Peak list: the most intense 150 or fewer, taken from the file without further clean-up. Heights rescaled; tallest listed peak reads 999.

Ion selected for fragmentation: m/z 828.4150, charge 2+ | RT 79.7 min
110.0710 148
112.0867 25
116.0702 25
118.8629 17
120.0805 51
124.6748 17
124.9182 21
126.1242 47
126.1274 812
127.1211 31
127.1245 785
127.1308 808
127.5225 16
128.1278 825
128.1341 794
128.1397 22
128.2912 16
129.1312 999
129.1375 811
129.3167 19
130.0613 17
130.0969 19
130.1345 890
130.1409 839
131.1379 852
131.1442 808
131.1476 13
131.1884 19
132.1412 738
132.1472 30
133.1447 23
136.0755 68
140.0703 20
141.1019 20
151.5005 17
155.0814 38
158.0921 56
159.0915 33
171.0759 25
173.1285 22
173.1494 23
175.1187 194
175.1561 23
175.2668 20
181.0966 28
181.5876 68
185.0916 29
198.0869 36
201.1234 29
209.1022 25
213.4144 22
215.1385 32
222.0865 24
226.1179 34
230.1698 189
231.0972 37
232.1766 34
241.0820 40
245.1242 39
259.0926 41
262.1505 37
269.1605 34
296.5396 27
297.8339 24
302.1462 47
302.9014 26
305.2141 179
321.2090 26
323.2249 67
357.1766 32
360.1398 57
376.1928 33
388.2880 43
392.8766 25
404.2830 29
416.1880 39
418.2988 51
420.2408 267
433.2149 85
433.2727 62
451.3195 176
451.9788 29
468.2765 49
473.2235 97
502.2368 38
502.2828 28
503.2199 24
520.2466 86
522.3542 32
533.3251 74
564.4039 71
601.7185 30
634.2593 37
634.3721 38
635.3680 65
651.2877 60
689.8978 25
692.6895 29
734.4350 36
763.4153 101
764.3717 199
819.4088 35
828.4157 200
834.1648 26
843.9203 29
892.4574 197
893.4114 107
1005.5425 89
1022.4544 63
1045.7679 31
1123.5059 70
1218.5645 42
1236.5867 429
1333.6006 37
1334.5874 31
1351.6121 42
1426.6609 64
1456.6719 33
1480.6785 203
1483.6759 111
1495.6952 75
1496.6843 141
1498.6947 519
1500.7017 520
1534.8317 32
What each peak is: 175.1187 y1 | 262.1505 y2 | 376.1928 y4 | 433.2149 y5 | 520.2466 y6 | 651.2877 y7 | 764.3717 y8 | 893.4114 y9 | 1022.4544 y10 | 1123.5059 y11 | 1236.5867 y12 | 420.2408 b1 | 533.3251 b2 | 634.3721 b3 | 763.4153 b4 | 892.4574 b5 | 1005.5425 b6 | 158.0921 y1-17 | 245.1242 y2-17 | 302.1462 y3-17 | 416.1880 y5-17 | 502.2368 y6-18 | 503.2199 y6-17 | 634.2593 y7-17 | 819.4088 prec-18^2+ | 828.4157 prec^2+ | 360.1398 internal-TEE | 473.2235 internal-ITEE | 112.0867 Imm-R-17 | 305.2141 intact tag | 126.1242 tag reporter | 126.1274 tag reporter | 127.1211 tag reporter | 127.1245 tag reporter | 127.1308 tag reporter | 128.1278 tag reporter | 128.1341 tag reporter | 128.1397 tag reporter | 129.1312 tag reporter | 129.1375 tag reporter | 130.1345 tag reporter | 130.1409 tag reporter | 131.1379 tag reporter | 131.1442 tag reporter | 131.1476 tag reporter | 132.1412 tag reporter | 132.1472 tag reporter | 133.1447 tag reporter
Top candidate: [TMTpro]-DITEEIMSGGGSR
Confidence: 99%
Could also be: none close
Calculated mass: 1654.8157 Da | Mass error: -0.1 ppm | Share of listed intensity explained: 75% | Backbone bonds with an ion: 11 of 12 | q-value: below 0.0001 | From protein: Eukaryotic translation initiation factor 4 gamma 3 (Eif4g3, Q80XI3) | Protein's organism: Mus musculus

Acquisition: The sample under study is from Mus musculus. Sample conditions: material: chondrocytes; extract: total protein (unenriched); fraction: 06. Digested with trypsin. What were the spectra measured on? Orbitrap Fusion Lumos.